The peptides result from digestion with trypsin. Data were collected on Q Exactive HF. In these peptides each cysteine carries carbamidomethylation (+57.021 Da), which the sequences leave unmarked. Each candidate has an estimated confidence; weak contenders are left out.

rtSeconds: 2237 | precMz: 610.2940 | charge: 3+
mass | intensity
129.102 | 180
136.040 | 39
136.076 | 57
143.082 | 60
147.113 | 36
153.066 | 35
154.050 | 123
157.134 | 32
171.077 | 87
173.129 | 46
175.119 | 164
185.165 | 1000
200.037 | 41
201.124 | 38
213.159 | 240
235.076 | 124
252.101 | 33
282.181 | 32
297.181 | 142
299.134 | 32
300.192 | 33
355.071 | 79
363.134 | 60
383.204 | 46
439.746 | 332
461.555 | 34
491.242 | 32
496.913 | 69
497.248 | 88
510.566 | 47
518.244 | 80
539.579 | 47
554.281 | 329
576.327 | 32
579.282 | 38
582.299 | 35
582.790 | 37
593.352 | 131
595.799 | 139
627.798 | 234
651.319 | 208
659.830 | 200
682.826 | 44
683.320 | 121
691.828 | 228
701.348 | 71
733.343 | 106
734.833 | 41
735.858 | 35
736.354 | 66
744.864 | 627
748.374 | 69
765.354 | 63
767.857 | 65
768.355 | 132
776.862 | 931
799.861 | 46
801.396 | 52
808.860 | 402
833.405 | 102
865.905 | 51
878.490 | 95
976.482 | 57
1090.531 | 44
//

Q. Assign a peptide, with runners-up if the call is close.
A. VISM[Oxidation]QM[Oxidation]GGDLGDVYRR
Posterior probability: 99%
Alternatives: -

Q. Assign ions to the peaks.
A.
136.076: imm Y
173.129: int IS-CO
175.119: y(1)
185.165: a(2)
201.124: int IS
213.159: b(2)
235.076: int SM[Oxidation]
282.181: b(3)-H2O
297.181: y(4)^2+
300.192: b(3)
363.134: int SM[Oxidation]Q
383.204: y(6)^2+
439.746: y(7)^2+
510.566: y(13)^3+
539.579: y(14)^3+
554.281: y(10)^2+
576.327: y(4)-NH3
593.352: y(4)
595.799: y(11)-CH4SO^2+
627.798: y(11)^2+
659.830: y(12)-CH4SO^2+
682.826: y(12)-H2O^2+
683.320: y(12)-NH3^2+
691.828: y(12)^2+
748.374: y(6)-NH3
776.862: y(14)-CH4SO^2+
799.861: y(14)-H2O^2+
808.860: y(14)^2+
878.490: y(7)
976.482: y(8)-NH3
1090.531: y(10)-NH3